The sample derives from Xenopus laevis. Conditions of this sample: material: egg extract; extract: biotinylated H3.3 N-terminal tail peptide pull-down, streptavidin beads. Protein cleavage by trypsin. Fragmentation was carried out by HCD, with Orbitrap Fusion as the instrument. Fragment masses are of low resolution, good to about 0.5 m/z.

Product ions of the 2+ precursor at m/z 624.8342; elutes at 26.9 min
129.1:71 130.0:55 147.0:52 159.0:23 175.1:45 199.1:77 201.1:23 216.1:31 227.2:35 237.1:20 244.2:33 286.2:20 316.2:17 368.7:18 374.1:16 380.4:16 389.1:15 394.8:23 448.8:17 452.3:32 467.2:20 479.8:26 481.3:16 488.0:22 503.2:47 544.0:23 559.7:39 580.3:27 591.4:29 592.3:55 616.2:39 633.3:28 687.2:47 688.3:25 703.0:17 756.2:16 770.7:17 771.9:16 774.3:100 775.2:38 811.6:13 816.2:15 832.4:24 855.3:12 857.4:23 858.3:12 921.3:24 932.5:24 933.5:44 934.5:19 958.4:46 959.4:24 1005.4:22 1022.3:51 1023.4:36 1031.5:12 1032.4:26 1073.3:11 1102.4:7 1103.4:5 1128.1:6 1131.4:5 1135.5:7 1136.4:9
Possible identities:
1. IITM[Oxidation]SAIEAQR: confident
Theoretical neutral mass: 1247.6544 Da; Error: -0.4 ppm; Matched intensity: 38%; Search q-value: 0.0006; Neutral mass: 1247.654 Da; Order taken from the database: A9-Q10
Labelled peaks: y_1 at 175.1 | a_2 at 199.1 | b_2 at 227.2 | y_3 at 374.1 | y_4 at 503.2 | y_5 at 616.2 | b_6 at 633.3 | y_6 at 687.2 | y_6 iso1 at 688.3 | y_7 at 774.3 | y_7 iso1 at 775.2 | b_8-H2O at 857.4 | b_8-H2O iso1 at 858.3 | y_8 at 921.3 | y_9-NH3 at 1005.4 | y_9 at 1022.3 | y_9 iso1 at 1023.4 | y_10 at 1135.5